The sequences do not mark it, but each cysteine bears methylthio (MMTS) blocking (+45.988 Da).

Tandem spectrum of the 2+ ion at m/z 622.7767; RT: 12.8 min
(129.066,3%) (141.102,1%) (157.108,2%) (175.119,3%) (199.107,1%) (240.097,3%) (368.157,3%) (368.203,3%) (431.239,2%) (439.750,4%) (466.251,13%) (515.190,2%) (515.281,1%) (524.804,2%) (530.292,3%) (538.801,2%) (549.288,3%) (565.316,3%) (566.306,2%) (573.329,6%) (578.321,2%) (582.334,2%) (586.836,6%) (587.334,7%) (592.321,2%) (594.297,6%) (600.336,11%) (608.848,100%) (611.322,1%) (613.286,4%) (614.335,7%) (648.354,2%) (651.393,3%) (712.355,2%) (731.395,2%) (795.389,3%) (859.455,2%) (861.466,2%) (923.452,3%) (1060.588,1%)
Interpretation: EQQM(+15.99)VM(+15.99)PGHR [strong]
PTMs: oxidation on M4 and oxidation on M6 | Chemical formula: C49H81N17O17S2 | Calculated mass: 1243.5438 Da | Precursor error: -4.0 ppm | Intensity explained: 19% | Backbone bonds with an ion: 4 of 9 | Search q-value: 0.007 | From protein: Translocon Sec61/SecY plug domain-containing protein (AXG93_3256s1600, A0A176VKI9) | Residues: 400-409 | Observed mass: 1243.539 Da | Order not shown by the fragments: E1-M4, P7-H9
Peak annotations:
y1-H2O	157.108
y1	175.119
b2-H2O	240.097
b3-H2O	368.157
y4	466.251
b4-H2O	515.190
y5-CH4SO	549.288
y5	613.286
y6-CH4SO	648.354
y6	712.355
y7-CH4SO	795.389
y8-CH4SO	923.452

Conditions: Origin (species): Marchantia polymorpha. Enzyme used for proteolysis: trypsin. The instrument in this experiment was Orbitrap Exploris 480; ions were fragmented by HCD.